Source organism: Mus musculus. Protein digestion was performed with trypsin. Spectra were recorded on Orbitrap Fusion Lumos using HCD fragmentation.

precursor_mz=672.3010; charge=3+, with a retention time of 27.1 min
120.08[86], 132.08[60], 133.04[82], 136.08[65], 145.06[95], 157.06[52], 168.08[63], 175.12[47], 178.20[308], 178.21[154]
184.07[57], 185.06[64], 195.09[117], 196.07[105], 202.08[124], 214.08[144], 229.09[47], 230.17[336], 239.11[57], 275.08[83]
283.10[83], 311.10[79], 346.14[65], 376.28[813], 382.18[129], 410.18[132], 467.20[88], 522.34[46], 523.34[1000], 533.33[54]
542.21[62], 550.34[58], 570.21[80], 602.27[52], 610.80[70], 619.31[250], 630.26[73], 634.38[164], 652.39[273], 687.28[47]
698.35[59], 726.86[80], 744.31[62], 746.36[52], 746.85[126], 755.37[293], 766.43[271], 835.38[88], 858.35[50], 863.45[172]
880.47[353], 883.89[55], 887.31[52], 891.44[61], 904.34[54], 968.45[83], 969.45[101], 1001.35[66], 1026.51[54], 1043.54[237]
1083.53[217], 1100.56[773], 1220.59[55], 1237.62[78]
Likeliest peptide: GSSNC(+57.02)GGGTHGYNNEFK(+229.16)
Assignment confidence: 99%
Modified residues: carbamidomethylation on C5 and a TMT 6/10/11-plex tag on K17 | Taxon: Mus musculus | Neutral mass: 2013.881 Da | Residues whose order the peaks leave open: G1-S2, S3-N4, G8-T9
Peak labels:
376.28 → y1
523.34 → y2
652.39 → y3
766.43 → y4
880.47 → y5
1043.54 → y6
1100.56 → y7
1237.62 → y8
619.31 → y8++
698.35 → y10++
726.86 → y11++
755.37 → y12++
835.38 → y13++
145.06 → b2
346.14 → b4
634.38 → y3-H2O
863.45 → y5-NH3
1026.51 → y6-NH3
1083.53 → y7-NH3
1220.59 → y8-NH3
610.80 → y8-NH3++
746.36 → y12-H2O++
746.85 → y12-NH3++
883.89 → y14-NH3++
214.08 → b3-H2O
184.07 → internal SN-H2O
195.09 → internal HG
202.08 → internal SN
229.09 → internal NN
239.11 → internal TH
275.08 → internal NC(+57.02)
120.08 → F immonium
133.04 → C(cam) immonium
136.08 → Y immonium
230.17 → intact tag